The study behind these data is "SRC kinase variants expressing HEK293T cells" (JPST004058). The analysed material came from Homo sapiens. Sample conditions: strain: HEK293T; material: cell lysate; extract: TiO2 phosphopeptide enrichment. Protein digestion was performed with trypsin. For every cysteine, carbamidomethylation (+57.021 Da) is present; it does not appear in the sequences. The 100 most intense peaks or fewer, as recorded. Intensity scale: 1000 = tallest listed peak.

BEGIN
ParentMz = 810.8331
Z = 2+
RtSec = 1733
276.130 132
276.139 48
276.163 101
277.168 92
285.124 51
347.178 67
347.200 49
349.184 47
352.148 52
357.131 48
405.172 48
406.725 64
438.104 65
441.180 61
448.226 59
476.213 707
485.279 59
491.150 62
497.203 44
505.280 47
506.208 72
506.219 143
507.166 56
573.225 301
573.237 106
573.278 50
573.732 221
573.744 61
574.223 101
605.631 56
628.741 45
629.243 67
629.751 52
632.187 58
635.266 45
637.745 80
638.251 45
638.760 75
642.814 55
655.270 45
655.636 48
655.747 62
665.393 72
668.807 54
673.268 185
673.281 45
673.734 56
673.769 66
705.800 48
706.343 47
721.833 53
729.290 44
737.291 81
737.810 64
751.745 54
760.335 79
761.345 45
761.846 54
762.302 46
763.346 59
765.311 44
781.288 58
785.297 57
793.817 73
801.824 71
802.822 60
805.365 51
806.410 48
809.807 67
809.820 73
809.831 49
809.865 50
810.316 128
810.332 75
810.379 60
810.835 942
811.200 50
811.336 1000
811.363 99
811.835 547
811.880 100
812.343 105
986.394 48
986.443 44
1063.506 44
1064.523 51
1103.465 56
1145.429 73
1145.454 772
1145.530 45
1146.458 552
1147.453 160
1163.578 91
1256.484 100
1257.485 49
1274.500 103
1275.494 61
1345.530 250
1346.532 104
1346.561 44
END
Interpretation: FQAEPY(ph)GLEDDTR
Reliability: almost certain
Modifications: phosphorylation on Y6 | Chemical formula: C67H98N17O28P | Calculated mass: 1619.6505 Da | Error: +0.7 ppm | Matched intensity: 62% | Cleavages seen: 9 of 12 | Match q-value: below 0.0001 | From protein: Splicing regulator ARVCF (ARVCF, O00192) | Position in protein: 254-266 | Observed mass: 1619.652 Da | Stretches of unproven order: G7-L8, T12-R13
Interpreted peaks: {"276.13": "b2", "276.16": "y2", "347.18": "b3", "476.21": "b4", "506.22": "y4", "573.23": "y9++", "573.28": "b5", "628.74": "y10-H2O++", "629.24": "y10-NH3++", "635.27": "y5", "637.75": "y10++", "638.25": "y10++ iso1", "673.27": "y11++", "673.77": "y11++ iso1", "737.29": "y12++", "761.85": "precursor-H3PO4++", "801.82": "precursor-H2O++", "805.37": "y7", "810.84": "precursor++", "811.34": "precursor++ iso1", "811.84": "precursor++ iso2", "812.34": "precursor++ iso3", "986.39": "b8", "1145.45": "y9", "1146.46": "y9 iso1", "1147.45": "y9 iso2", "1256.48": "y10-H2O", "1257.49": "y10-H2O iso1", "1274.50": "y10", "1275.49": "y10 iso1", "1345.53": "y11", "1346.53": "y11 iso1"}